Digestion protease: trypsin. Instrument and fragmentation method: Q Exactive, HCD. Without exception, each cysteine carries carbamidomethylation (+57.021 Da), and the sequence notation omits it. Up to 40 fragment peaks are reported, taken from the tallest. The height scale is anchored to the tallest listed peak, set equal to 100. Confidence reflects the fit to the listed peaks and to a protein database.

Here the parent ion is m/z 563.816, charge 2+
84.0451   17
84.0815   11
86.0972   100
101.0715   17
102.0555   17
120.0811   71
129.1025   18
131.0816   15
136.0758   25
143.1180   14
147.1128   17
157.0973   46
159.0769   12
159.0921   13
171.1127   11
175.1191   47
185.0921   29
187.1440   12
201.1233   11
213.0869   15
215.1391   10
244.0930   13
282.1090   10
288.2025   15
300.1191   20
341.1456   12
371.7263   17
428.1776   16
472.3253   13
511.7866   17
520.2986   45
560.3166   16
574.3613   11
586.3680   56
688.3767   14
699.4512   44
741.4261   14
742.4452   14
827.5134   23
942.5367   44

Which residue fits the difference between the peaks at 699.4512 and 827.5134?
They sit 128.0622 apart, and that matches glutamine (Q) (residue mass 128.0586).

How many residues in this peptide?
10 residues.

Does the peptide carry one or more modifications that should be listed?
Negative.

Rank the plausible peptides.
SPDQLNALIR 0.99

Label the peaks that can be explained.
84.0451 is immonium Q-NH3, 86.0972 is immonium L/I, 101.0715 is immonium Q, 157.0973 is a2, 175.1191 is y1, 185.0921 is b2, 213.0869 is PD internal, 244.0930 is DQ internal, 282.1090 is b3-H2O, 288.2025 is y2, 300.1191 is b3, 341.1456 is PDQ internal, 428.1776 is b4, 472.3253 is y4, 511.7866 is y9-NH3^2+, 520.2986 is y9^2+, 586.3680 is y5, 699.4512 is y6, 827.5134 is y7, 942.5367 is y8

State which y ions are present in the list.
y1, y2, y4, y5, y6, y7, y8 and y9.